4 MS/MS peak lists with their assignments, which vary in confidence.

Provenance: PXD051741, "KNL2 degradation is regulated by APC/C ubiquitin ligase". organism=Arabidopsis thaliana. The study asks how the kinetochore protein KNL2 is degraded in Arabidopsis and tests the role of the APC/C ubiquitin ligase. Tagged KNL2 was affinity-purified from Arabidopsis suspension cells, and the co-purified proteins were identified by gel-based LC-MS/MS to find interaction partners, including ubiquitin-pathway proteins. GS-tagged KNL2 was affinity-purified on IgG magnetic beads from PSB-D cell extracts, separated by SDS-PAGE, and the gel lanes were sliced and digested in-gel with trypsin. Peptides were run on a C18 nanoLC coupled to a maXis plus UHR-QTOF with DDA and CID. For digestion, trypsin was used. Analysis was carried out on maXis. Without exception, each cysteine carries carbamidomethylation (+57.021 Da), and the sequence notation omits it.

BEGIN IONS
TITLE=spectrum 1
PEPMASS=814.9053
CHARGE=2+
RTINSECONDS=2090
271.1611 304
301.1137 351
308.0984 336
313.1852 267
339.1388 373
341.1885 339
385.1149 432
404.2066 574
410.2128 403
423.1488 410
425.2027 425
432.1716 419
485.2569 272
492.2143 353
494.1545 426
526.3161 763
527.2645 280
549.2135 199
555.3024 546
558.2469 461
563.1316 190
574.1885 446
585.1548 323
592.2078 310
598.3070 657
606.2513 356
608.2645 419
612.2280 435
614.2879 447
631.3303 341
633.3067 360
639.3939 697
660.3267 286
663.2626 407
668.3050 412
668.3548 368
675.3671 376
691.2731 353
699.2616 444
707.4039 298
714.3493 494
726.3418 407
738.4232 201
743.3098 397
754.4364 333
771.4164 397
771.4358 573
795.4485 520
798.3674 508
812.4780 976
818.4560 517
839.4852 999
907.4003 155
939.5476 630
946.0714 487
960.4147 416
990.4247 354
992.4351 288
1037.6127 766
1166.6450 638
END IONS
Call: M[+15.9949]NNSEVVAEIHTLR
Assignment confidence: fairly confident
Elemental formula: C67H113N21O24S
Peak assignments: 526.3161: y4+, 574.1885: b5-H2O+, 592.2078: b5+, 639.3939: y5+, 675.3671: y12-H2O++, 691.2731: b6+, 726.3418: b7-CH4SO+, 839.4852: y7+, 990.4247: b9+, 1037.6127: y9+, 1166.6450: y10+

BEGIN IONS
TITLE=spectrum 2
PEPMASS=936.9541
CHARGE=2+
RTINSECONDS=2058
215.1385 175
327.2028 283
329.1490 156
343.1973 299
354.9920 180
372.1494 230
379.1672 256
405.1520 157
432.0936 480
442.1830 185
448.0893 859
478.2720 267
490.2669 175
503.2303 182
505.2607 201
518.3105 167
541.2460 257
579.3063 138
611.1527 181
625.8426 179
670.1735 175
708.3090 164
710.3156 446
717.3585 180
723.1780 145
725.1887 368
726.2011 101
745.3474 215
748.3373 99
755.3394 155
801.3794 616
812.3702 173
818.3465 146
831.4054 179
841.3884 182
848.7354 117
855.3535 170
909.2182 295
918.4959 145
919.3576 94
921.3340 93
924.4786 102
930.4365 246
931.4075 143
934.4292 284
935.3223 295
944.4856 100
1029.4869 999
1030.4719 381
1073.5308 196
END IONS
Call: TLQSNSNVVEPMNHFR
Assignment confidence: fairly confident
Elemental formula: C79H125N25O26S
Peak assignments: 215.1385: b2+, 343.1973: b3+, 745.3474: b7+, 801.3794: y6+, 841.3884: b15-NH3++, 1029.4869: y8+

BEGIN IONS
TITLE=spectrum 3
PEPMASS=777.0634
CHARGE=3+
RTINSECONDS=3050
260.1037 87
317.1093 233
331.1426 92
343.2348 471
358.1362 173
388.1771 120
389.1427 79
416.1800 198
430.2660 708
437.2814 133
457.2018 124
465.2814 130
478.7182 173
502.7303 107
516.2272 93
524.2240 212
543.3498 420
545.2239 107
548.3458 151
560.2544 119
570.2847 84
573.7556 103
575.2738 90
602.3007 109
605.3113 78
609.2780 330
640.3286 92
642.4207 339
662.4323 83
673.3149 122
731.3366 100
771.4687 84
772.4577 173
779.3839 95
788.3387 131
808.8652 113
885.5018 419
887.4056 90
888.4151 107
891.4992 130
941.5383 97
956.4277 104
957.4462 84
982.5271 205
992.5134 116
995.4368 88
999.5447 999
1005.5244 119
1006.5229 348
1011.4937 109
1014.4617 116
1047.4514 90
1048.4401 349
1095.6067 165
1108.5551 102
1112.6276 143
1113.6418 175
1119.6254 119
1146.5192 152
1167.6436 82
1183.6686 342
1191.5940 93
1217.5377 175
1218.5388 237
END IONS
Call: SNDVEKDVCVAINNEVISPVK
Assignment confidence: confident
Elemental formula: C98H165N27O36S
Peak assignments: 317.1093: b3+, 331.1426: internal CVA, 343.2348: y3+, 358.1362: internal NNE, 416.1800: b4+, 430.2660: y4+, 457.2018: internal NNEV, 524.2240: b9++, 543.3498: y5+, 545.2239: b5+, 573.7556: b10++, 609.2780: b11++, 642.4207: y6+, 673.3149: b6+, 771.4687: y7+, 788.3387: b7+, 885.5018: y8+, 887.4056: b8+, 982.5271: y9-NH3+, 999.5447: y9+, 1047.4514: b9+, 1095.6067: y10-NH3+, 1112.6276: y10+, 1146.5192: b10+, 1183.6686: y11+, 1217.5377: b11+, 1218.5388: b11+ 13C

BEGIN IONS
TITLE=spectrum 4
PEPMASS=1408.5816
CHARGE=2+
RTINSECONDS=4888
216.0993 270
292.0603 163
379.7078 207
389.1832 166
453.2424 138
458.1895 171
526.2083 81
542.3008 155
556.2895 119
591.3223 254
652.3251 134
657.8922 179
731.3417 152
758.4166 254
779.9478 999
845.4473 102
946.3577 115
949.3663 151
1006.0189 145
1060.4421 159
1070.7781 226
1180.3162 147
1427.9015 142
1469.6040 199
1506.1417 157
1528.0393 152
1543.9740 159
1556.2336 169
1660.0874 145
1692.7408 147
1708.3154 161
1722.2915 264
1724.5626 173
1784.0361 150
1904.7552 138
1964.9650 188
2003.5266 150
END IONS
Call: no reliable match